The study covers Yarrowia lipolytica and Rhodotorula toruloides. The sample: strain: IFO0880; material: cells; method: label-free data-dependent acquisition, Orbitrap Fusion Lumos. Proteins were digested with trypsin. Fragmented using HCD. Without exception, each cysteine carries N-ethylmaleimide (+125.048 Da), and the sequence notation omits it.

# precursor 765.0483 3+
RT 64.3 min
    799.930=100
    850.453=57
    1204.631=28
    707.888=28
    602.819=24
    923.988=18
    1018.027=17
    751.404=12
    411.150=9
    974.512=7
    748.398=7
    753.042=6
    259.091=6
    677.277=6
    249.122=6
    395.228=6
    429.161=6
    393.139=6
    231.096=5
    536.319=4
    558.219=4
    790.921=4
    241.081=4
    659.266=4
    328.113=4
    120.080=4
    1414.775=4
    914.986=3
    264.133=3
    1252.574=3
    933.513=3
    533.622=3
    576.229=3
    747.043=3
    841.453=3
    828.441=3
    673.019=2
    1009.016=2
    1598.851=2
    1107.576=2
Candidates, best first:
#1 EESTFTPSPLPSSGKPDFLTR - 99%
Theoretical neutral mass: 2292.1274 Da
Precursor mass error: -1.9 ppm
Bonds covered: 12 of 20
Measured neutral mass: 2292.123 Da
Order not shown by the fragments: P9-L10, G14-K15, P16-D17, F18-R21
Matched peaks: 536.319 -> y4 | 748.398 -> y6 | 933.513 -> y8 | 1107.576 -> y10 | 1204.631 -> y11 | 602.819 -> y11^2+ | 1414.775 -> y13 | 707.888 -> y13^2+ | 751.404 -> y14^2+ | 1598.851 -> y15 | 799.930 -> y15^2+ | 850.453 -> y16^2+ | 923.988 -> y17^2+ | 974.512 -> y18^2+ | 1018.027 -> y19^2+ | 259.091 -> b2 | 790.921 -> y15-H2O^2+ | 841.453 -> y16-H2O^2+ | 914.986 -> y17-H2O^2+ | 1009.016 -> y19-H2O^2+ | 241.081 -> b2-H2O | 328.113 -> b3-H2O | 429.161 -> b4-H2O | 576.229 -> b5-H2O | 677.277 -> b6-H2O | 231.096 -> a2 | 249.122 -> internal TF | 395.228 -> internal PSPL | 120.080 -> imm F